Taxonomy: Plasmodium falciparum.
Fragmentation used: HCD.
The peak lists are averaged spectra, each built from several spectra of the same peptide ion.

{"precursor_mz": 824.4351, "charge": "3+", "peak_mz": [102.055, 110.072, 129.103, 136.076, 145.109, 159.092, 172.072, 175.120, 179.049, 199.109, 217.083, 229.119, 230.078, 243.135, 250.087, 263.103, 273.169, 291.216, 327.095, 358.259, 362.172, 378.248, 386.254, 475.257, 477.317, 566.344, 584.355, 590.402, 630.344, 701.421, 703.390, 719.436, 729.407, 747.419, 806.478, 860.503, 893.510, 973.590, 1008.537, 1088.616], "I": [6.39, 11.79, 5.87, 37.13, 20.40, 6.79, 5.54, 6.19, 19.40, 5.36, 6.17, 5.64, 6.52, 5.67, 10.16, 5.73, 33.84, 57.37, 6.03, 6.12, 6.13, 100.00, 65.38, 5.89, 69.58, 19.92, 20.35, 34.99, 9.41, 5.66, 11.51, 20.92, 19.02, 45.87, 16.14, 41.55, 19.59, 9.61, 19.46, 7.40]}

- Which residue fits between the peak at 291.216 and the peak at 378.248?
  It works out to 87.032, which fits serine (S) (residue mass 87.032).

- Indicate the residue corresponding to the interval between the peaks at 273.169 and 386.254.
  Here the gap is 113.085, a match for leucine or isoleucine (L/I) with its residue mass of 113.084.

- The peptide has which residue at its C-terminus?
  K, lysine.

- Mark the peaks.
  * 291.216 = y1
* 378.248 = y2
* 477.317 = y3
* 590.402 = y4
* 806.478 = y6
* 893.510 = y7
* 1008.537 = y8
* 273.169 = b1
* 386.254 = b2
* 584.355 = b4
* 747.419 = b5
* 860.503 = b6
* 973.590 = b7
* 1088.616 = b8
* 566.344 = b4-H2O
* 729.407 = b5-H2O
* 358.259 = a2
* 172.072 = internal NG
* 199.109 = internal PT
* 217.083 = internal SE
* 229.119 = internal LD
* 230.078 = internal DN
* 243.135 = internal EI
* 263.103 = internal FD
* 362.172 = internal PTY
* 475.257 = internal IPTY
* 102.055 = imm(E)
* 136.076 = imm(Y)
* 145.109 = intact tag

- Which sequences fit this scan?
  #1 [iTRAQ4plex]-QIPTYILDNGGFDSSEIVSK[iTRAQ4plex]: secure, 99%

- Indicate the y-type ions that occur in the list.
  y1, y2, y3, y4, y6, y7 and y8.